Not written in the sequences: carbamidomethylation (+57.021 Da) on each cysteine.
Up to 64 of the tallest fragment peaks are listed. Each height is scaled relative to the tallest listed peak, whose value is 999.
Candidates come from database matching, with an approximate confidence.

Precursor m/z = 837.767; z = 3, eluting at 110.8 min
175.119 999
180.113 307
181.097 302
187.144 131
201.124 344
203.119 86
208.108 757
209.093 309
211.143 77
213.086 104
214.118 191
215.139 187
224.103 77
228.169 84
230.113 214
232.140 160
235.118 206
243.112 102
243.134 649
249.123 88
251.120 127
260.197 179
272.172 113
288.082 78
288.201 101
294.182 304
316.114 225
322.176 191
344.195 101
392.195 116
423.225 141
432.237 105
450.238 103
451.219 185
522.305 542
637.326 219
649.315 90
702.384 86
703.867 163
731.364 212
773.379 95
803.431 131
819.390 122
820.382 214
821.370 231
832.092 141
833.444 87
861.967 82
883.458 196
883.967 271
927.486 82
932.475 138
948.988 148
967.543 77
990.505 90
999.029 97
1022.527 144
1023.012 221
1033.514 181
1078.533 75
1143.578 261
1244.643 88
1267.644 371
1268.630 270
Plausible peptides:
1. QPLEFMTQIRPHTETTNQALR | secure, 99%
Mods: none; Calculated monoisotopic mass: 2510.2700 Da; Intensity explained: 42%; Backbone bonds with an ion: 11 of 20; Protein: Uncharacterized protein (CHLRE_02g144450v5, A8J0T8); Protein positions: 115-135; Protein's organism: Chlamydomonas reinhardtii; Precursor neutral mass: 2510.279 Da; Order taken from the database: Q1-P2, L3-E4, T7-R10, P11-H12, T16-A19
Assigned peaks: 175.119 -> y1 | 208.108 -> b2-H2O | 1267.644 -> y11 | 209.093 -> b2-NH3 | 883.967 -> y15++ isotope | 1143.578 -> y19++ | 731.364 -> b12-NH3++ | 883.458 -> y15++ | 322.176 -> b3-NH3 | 451.219 -> b4-NH3 | 1033.514 -> y9 | 703.867 -> y12-NH3++ | 948.988 -> y16++ | 1022.527 -> y17++ | 832.092 -> p-NH3+++ | 932.475 -> y8 | 803.431 -> y7 | 450.238 -> b4-H2O | 288.201 -> y2 | 1244.643 -> b10 | 702.384 -> y6 | 1078.533 -> y18-NH3++

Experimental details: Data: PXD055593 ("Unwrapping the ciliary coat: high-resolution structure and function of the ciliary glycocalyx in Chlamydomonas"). The sample analysed here came from Chlamydomonas reinhardtii. The study characterises the ciliary glycocalyx of Chlamydomonas reinhardtii, whose main component is the mucin-like glycoprotein FMG1B, using cryo-EM, cryo-ET and proteomics, and compares wild type with fmg1b and fmg1a-fmg1b mutants. The runs deposited here are in-source CID LC-MS/MS analyses of isolated cilia from the wild-type strain, used to identify N-glycosites of FMG1B. Recorded for this sample: strain: M32; genotype: wild type; material: isolated cilia. The peptides result from digestion with trypsin. The measurements used Q Exactive HF as the mass spectrometer and HCD for fragmentation.